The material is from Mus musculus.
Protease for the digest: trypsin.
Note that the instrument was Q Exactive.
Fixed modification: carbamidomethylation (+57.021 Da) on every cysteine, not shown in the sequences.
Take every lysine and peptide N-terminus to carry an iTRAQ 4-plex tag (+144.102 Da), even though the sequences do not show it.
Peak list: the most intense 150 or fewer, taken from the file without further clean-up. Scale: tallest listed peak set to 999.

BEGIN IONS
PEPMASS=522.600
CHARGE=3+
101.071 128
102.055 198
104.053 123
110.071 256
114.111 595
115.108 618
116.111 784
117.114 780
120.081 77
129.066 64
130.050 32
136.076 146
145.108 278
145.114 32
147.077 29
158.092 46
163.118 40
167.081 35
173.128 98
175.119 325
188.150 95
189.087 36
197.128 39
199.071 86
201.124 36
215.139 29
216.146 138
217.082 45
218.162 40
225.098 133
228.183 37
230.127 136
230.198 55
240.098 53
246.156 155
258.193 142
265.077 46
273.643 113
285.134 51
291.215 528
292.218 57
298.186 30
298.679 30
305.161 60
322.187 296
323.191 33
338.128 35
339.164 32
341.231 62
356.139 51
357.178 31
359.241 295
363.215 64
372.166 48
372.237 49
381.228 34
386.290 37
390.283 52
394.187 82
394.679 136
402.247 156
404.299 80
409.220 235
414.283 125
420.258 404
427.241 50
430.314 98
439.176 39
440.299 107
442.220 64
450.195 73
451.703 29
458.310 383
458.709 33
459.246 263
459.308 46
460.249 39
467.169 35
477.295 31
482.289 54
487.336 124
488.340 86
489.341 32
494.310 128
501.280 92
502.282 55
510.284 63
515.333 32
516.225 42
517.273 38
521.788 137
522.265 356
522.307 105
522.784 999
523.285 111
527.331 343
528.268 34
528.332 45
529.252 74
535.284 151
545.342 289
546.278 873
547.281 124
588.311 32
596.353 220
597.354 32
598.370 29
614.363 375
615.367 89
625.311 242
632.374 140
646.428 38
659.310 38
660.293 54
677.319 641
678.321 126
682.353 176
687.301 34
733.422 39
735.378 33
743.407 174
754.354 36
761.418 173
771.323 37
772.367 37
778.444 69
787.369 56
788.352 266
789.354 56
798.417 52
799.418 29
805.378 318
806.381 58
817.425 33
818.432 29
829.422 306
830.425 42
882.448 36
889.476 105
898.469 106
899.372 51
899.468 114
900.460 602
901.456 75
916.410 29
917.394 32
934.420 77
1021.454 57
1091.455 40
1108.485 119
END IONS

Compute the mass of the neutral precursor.
1564.778 Da. Working: subtract the proton mass 1.00728 from the m/z, then multiply by 3.

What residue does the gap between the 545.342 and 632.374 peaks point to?
The gap equals 87.032 and corresponds to serine (S), which has a residue mass of 87.032.

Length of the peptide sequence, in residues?
12 amino acid residues.

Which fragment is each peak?
175.119 y1; 322.187 y2; 459.246 y3; 230.127 y3²⁺; 546.278 y4; 273.643 y4²⁺; 677.319 y5; 339.164 y5²⁺; 805.378 y6; 934.420 y7; 1021.454 y8; 1108.485 y9; 258.193 b1; 359.241 b2; 458.310 b3; 545.342 b4; 632.374 b5; 761.418 b6; 889.476 b7; 158.092 y1-NH3; 305.161 y2-NH3; 442.220 y3-NH3; 528.268 y4-H2O; 529.252 y4-NH3; 659.310 y5-H2O; 660.293 y5-NH3; 787.369 y6-H2O; 788.352 y6-NH3; 394.187 y6-H2O²⁺; 394.679 y6-NH3²⁺; 916.410 y7-H2O; 917.394 y7-NH3; 458.709 y7-H2O²⁺; 1091.455 y9-NH3; 341.231 b2-H2O; 440.299 b3-H2O; 527.331 b4-H2O; 614.363 b5-H2O; 743.407 b6-H2O; 230.198 a1; 430.314 a3; 733.422 a6; 173.128 int TV-CO; 189.087 int SE-CO; 199.071 int SE-H2O; 201.124 int TV; 217.082 int SE; 225.098 int SH; 285.134 int HF; 338.128 int MSH-H2O; 356.139 int MSH; 372.166 int SHF; 101.071 Imm-Q; 102.055 Imm-E; 104.053 Imm-M; 110.071 Imm-H; 120.081 Imm-F; 145.108 cleaved tag; 114.111 reporter ion; 115.108 reporter ion; 116.111 reporter ion; 117.114 reporter ion; 323.191 y2 iso1; 460.249 y3 iso1; 528.332 b4-H2O iso1; 547.281 y4 iso1; 615.367 b5-H2O iso1; 678.321 y5 iso1; 789.354 y6-NH3 iso1; 806.381 y6 iso1

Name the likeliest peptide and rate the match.
ITVSSEQMSHFR
Confidence: confident, 99%